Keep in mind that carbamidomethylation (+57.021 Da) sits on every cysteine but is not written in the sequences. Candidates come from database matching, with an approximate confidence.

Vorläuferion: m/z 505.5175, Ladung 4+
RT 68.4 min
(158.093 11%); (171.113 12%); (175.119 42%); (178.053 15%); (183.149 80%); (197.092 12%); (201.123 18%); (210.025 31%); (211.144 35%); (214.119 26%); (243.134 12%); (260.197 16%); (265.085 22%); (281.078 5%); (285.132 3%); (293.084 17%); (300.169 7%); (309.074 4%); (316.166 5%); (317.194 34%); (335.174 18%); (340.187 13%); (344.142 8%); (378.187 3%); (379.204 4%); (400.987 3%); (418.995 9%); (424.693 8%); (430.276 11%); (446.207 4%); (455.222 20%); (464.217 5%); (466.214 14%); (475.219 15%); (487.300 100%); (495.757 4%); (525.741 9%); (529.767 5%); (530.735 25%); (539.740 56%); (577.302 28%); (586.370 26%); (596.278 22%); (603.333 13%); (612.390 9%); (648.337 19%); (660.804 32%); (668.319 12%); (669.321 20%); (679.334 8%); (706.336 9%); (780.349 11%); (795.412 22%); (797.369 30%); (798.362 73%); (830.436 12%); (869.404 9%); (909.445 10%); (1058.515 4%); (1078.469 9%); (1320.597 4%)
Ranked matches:
  LGAHMSHNTELEIVGLAAR, 0.99
Modified residues: none
Molecular formula: C86H143N27O27S
Theoretical neutral mass: 2018.0367 Da
Mass error: +2.1 ppm
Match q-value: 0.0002
Protein match: Apolipoprotein B-100 isoform X1 (apobb.1, A0A1S3M8X5)
Position in protein: 1766-1784
Taxon: Salmo salar
Neutral mass: 2018.041 Da
Peak labels: 158.09: y1-NH3, 171.11: b2, 175.12: y1, 300.17: y3-NH3, 317.19: y3, 379.20: b4, 424.69: b8++, 430.28: y4, 466.21: b9-H2O++, 475.22: b9++, 487.30: y5, 530.74: b10-H2O++, 539.74: b10++, 586.37: y6, 596.28: b11++, 660.80: b12++, 1078.47: b10, 1320.60: b12

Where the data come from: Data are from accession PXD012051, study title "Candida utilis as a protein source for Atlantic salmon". Species of origin: Salmo salar. Atlantic salmon were fed a fishmeal control diet or diets with soybean meal and/or Candida utilis yeast to study distal intestine responses and plasma proteome changes. Plasma from four fish per diet (fishmeal, soybean meal, soybean meal plus 200 g/kg C. utilis, fishmeal plus 200 g/kg C. utilis) was sampled after 30 days of feeding and analysed by label-free proteomics. Experimental condition: material: blood plasma. Protease used: trypsin. The peptides were measured on Q Exactive.